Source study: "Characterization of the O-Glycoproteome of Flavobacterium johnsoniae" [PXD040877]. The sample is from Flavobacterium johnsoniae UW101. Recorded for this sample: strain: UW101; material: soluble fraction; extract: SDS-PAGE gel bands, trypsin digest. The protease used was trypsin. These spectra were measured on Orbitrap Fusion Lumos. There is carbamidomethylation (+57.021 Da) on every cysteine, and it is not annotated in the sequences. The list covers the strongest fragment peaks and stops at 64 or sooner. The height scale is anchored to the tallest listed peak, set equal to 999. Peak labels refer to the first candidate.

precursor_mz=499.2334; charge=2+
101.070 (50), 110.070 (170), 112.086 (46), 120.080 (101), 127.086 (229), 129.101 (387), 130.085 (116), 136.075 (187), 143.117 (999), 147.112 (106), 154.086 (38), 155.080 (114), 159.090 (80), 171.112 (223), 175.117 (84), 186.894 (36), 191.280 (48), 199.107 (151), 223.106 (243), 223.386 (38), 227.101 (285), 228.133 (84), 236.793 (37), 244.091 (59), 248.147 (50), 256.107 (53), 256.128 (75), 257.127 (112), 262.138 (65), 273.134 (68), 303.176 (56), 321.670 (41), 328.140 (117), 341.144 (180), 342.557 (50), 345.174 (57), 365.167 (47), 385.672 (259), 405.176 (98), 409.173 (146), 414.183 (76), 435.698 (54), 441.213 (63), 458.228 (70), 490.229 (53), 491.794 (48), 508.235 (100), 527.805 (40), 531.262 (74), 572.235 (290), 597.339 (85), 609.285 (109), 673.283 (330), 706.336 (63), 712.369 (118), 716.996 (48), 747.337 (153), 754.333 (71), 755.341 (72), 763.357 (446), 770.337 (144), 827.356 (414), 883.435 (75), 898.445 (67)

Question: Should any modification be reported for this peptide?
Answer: Yes. Reportable: oxidation on M7.

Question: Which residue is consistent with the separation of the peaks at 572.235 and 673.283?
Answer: Gap 101.048: threonine (T), residue mass 101.048.

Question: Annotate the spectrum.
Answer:
y1 +K 147.112
y2 +D 262.138
y3 +M(ox) 409.173
y4 +Y 572.235
y5 +T 673.283
y6 +P 770.337
y6 2+ 385.672
y7 +G 827.356
y7 2+ 414.183
b2 +GI 171.112
b3 +G 228.133
y1-H2O 129.101
y1-NH3 130.085
y3-CH4SO 345.174
y4-CH4SO 508.235
y5-CH4SO 609.285
y5-H2O 2+ 328.140
y6-CH4SO 706.336
y7-CH4SO 763.357
y7-H2O 2+ 405.176
a2 143.117
parent-H2O 2+ 490.229
int(GP-CO) 127.086
int(GP) 155.080
int(PT) 199.107
int(GPT) 256.128
immonium Y 136.075

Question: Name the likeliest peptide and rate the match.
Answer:
1) GIGPTYM(ox)DK [0.99]

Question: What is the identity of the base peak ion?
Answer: The ion at m/z 143.117 is a2, corresponding to the first 2 residues (GI), charge 1+, minus CO.